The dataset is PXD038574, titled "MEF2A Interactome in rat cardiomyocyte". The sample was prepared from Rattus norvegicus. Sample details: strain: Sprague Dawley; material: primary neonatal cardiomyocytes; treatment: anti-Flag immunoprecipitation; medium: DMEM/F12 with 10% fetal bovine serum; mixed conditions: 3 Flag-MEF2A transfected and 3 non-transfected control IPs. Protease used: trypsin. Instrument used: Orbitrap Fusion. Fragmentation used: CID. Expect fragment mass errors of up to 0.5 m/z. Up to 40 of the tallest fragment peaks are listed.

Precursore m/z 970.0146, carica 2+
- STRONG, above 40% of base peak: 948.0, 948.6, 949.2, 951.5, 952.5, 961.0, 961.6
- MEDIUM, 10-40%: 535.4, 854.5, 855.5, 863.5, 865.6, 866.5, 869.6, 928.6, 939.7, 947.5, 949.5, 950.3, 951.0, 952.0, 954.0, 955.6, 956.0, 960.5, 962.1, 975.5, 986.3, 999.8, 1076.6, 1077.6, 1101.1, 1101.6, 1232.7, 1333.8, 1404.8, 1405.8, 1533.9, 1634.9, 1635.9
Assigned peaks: 975.5: y10 | 1076.6: y11 | 1232.7: y13 | 1333.8: y14 | 1404.8: y15 | 1533.9: y16 | 535.4: b2 | 863.5: b6 | 947.5: b7-NH3 | 961.0: parent-H2O(2+) | 1077.6: y11 iso1 | 1405.8: y15 iso1
Ranking:
  (itraq8)-TEATGVTGQASSLLSGR, probability 90%
Molecular formula: C73[13C]7H139N24[15N]O30
Calculated mass: 1938.0325 Da
Precursor error: -9.2 ppm
Explained intensity: 26%
Stretches of unproven order: G5-V6, G8-R17